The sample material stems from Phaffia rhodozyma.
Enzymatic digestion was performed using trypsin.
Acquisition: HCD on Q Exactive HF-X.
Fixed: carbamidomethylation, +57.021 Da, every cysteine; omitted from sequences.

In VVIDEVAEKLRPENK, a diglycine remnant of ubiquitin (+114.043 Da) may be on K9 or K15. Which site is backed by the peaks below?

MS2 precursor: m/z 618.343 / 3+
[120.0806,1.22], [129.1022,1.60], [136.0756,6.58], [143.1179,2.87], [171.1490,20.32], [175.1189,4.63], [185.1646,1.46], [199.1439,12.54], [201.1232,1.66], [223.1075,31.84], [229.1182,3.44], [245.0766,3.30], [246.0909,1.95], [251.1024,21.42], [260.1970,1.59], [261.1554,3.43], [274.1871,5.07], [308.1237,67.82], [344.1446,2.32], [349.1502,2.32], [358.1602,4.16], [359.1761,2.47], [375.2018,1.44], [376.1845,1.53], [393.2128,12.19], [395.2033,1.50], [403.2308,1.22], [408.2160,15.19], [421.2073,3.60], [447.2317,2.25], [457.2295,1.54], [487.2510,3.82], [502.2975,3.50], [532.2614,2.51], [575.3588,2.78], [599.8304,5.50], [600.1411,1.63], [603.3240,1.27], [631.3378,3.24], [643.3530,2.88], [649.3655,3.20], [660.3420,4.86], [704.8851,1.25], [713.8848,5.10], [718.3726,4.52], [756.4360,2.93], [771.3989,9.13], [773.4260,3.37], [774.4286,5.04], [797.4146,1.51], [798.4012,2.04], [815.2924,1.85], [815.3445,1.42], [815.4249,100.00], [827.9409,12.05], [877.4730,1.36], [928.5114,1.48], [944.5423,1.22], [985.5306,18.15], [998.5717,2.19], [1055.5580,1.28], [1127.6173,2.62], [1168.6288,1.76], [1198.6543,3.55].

The ion evidence from y4 at 487.2510, y5 at 643.3530 and y6 at 756.4360 matches a modified K9 and not a modification on K15. K9 is the modified position, so the peptide reads VVIDEVAEK[GG]LRPENK.

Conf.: 0.99
Identified fragments:
171.1490,a2
199.1439,b2
827.9409,y13²⁺
771.3989,y12²⁺
599.8304,y9²⁺
713.8848,y11²⁺
487.2510,y4
1198.6543,y9
261.1554,y2
649.3655,y10²⁺
756.4360,y6
643.3530,y5
1127.6173,y8
998.5717,y7
129.1022,y1-H2O
877.4730,y14²⁺
704.8851,y11-H2O²⁺